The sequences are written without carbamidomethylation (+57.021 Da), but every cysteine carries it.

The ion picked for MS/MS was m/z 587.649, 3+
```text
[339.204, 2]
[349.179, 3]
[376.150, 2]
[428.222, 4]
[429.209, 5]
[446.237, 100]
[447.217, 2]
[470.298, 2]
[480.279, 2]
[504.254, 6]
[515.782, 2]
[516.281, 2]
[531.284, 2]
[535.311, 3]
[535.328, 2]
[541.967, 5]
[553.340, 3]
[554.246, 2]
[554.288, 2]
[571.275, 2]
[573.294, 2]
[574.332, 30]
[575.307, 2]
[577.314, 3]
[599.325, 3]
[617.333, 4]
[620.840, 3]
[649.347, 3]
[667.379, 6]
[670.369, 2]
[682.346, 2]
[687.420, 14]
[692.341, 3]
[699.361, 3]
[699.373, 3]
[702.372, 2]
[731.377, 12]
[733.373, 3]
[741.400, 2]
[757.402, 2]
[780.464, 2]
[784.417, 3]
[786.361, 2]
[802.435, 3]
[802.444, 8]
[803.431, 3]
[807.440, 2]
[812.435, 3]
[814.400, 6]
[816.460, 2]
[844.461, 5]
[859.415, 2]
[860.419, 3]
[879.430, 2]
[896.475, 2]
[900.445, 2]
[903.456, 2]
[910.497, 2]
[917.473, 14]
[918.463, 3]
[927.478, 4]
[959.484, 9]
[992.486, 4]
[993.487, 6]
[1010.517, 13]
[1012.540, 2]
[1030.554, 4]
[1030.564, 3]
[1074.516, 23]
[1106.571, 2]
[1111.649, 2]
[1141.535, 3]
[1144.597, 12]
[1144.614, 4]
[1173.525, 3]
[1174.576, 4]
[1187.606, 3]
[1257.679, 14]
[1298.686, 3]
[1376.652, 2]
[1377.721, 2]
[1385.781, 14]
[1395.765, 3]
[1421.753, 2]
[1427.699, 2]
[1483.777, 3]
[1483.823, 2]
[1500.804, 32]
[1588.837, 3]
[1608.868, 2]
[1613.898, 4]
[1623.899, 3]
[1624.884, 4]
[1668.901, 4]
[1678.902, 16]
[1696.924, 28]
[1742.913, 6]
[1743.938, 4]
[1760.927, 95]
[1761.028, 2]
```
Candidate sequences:
1. M[Oxidation]IDKLNIDDIKPSSR | almost certain
Mods: oxidation on M1
Chemical formula: C74H129N21O26S
Theoretical neutral mass: 1759.9138 Da
Matched intensity: 69%
Cleavages seen: 12 of 14
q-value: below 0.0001
Protein match: Probable ATP-binding protein YbiT (D1631_01175, A0A3M7LGC0)
Species: Chryseobacterium nematophagum
Observed mass: 1759.925 Da
Order not shown by the fragments: S13-R15
Identified fragments:
ion	m/z
y3+	349.179
b3+	376.150
y4-H2O+	428.222
y4-NH3+	429.209
y4+	446.237
internal IDKL	470.298
b4+	504.254
y9++	515.782
y9++ isotope	516.281
y5+	574.332
b5-H2O+	599.325
b5+	617.333
y11-NH3++	620.840
b11-H2O++	649.347
b6-CH4SO+	667.379
y6+	687.420
b6+	731.377
b13-H2O++	741.400
b7-CH4SO+	780.464
y7+	802.444
y14++	807.440
b7+	844.461
y8-NH3+	900.445
y8+	917.473
b8+	959.484
b9-CH4SO+	1010.517
y9-H2O+	1012.540
y9+	1030.554
b9+	1074.516
y10+	1144.597
b10+	1187.606
y11+	1257.679
b11-NH3+	1298.686
y12+	1385.781
y13-NH3+	1483.777
y13+	1500.804
y14+	1613.898
parent+	1760.927

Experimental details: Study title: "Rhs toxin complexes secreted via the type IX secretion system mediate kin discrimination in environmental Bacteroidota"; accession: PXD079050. Origin (species): Chryseobacterium nematophagum. Recorded for this sample: material: culture supernatant (secreted proteins); time: overnight culture; extract: TCA precipitation. The protease used was trypsin. For these measurements the instrument was timsTOF HT.